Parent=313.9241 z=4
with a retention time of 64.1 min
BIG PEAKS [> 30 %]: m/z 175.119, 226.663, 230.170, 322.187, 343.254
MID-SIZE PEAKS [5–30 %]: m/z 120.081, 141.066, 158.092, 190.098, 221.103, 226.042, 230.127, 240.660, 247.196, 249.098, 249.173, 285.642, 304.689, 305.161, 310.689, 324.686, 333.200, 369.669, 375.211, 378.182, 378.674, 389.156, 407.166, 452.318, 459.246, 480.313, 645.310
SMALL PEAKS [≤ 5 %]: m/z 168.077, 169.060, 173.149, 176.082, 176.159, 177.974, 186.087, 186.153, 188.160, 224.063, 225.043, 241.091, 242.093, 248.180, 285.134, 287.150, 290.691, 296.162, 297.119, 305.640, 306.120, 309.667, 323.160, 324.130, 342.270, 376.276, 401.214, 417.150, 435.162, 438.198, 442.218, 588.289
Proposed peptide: (+229.16)-IHQGEHFR, probability 99%
Mods: a TMT 6/10/11-plex tag on the N-terminus
Elemental formula: C53[13C]4H86N17[15N]O14
Precursor error: -0.2 ppm
Share of listed intensity explained: 70%
Backbone bonds with an ion: 7 of 7
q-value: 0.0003
Protein: Ubiquitin carboxyl-terminal hydrolase 7 (USP7, Q93009)
Observed mass: 1251.667 Da
Stretches of unproven order: none
Peaks accounted for:
y1	175.119
y2	322.187
y3	459.246
y3²⁺	230.127
y4	588.289
y5	645.310
y5²⁺	323.160
b1	343.254
b2	480.313
b2²⁺	240.660
b3²⁺	304.689
b4²⁺	333.200
y1-NH3	158.092
y2-NH3	305.161
y3-NH3	442.218
y4-H2O²⁺	285.642
y6-H2O²⁺	378.182
y6-NH3²⁺	378.674
b4-NH3²⁺	324.686
a2	452.318
parent-NH3⁴⁺	309.667
int. QG	186.087
int. HF	285.134
int. GEH-H2O	306.120
int. GEH	324.130
F immonium	120.081
intact tag	230.170

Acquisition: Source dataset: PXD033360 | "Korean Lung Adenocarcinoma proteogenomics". The sample was prepared from Homo sapiens. Experimental condition: material: lung tissue; clinical group: never-smoker lung adenocarcinoma without EGFR or ALK alteration; extract: tryptic peptides, high-pH reversed-phase fraction, global proteome; fraction: 10. The proteins had been digested by trypsin. The instrument was Q Exactive, and the fragmentation method was HCD.